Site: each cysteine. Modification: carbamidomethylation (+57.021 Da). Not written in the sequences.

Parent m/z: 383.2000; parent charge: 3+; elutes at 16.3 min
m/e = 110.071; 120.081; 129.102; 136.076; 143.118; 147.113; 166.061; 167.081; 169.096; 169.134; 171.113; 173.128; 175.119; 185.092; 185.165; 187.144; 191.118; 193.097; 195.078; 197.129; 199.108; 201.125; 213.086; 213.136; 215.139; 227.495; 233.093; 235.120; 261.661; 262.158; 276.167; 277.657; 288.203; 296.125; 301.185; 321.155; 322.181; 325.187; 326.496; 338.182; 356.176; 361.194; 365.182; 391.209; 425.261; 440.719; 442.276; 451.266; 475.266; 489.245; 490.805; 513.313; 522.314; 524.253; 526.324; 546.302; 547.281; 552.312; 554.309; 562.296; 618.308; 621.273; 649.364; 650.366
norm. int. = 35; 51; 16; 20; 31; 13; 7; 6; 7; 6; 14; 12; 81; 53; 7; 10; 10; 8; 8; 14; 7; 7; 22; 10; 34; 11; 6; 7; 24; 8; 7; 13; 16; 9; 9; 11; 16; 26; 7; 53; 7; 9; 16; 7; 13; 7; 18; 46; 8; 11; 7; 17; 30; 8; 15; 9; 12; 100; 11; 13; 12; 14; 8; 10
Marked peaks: [(175.119, "y1"), (288.203, "y2"), (442.276, "y4"), (513.313, "y5"), (650.366, "y6"), (440.719, "y8++"), (489.245, "y9++"), (326.496, "y9+++"), (171.113, "b2"), (365.182, "b4-H2O"), (143.118, "a2"), (110.071, "Imm-H")]
Top hit: GLPDDHAGPIR (prob. 99%)
Formula: C49H78N16O16
Calculated mass: 1146.5782 Da
Intensity explained: 23%
Bonds covered: 7 of 10
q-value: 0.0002
Precursor neutral mass: 1146.578 Da
Order taken from the database: G1-L2, G8-P9

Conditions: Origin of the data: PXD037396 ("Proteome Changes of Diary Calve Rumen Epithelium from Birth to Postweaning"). The sample derives from Bos taurus. Conditions of this sample: strain: Holstein; material: rumen epithelium. Cleavage enzyme: trypsin. Instrument: Q Exactive HF; fragmentation: HCD.